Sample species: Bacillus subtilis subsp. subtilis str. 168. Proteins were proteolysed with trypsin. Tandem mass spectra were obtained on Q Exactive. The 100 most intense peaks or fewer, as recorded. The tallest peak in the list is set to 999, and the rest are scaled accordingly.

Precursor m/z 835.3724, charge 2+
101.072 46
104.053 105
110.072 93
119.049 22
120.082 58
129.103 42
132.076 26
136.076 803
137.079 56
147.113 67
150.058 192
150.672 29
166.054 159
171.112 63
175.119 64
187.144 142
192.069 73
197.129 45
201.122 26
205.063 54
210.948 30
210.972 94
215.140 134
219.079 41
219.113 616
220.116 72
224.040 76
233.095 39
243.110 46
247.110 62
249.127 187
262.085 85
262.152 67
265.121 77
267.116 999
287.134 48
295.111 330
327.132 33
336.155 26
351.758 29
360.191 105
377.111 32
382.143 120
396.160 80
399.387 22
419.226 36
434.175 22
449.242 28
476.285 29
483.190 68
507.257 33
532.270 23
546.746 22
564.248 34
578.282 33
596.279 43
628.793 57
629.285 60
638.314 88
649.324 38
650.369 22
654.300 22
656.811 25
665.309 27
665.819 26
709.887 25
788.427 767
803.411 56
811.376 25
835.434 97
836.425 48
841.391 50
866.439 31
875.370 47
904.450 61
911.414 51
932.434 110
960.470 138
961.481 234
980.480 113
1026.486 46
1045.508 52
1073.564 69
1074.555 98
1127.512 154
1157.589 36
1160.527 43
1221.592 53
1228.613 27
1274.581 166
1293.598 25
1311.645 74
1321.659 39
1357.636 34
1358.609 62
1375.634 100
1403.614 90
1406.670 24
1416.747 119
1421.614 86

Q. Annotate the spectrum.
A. 150.06 -> y1; 249.13 -> y2; 875.37 -> y8; 1375.63 -> y13; 295.11 -> b2; 396.16 -> b3; 932.43 -> b8; 1045.51 -> b9; 1160.53 -> b10; 1274.58 -> b12; 1421.61 -> b13; 811.38 -> y8-CH4SO; 1357.64 -> y13-H2O; 1358.61 -> y13-NH3; 628.79 -> b12-H2O++; 629.29 -> b12-NH3++; 1403.61 -> b13-H2O; 267.12 -> a2; 262.09 -> internal GGM[+15.9949]; 287.13 -> internal TGQ; 377.11 -> internal DGGM[+15.9949]; 101.07 -> immonium Q; 104.05 -> immonium M; 110.07 -> immonium H; 136.08 -> immonium Y; 137.08 -> immonium Y isotope

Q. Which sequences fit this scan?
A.
1) YMTGQTLHIDGGM[+15.9949]VM | almost certain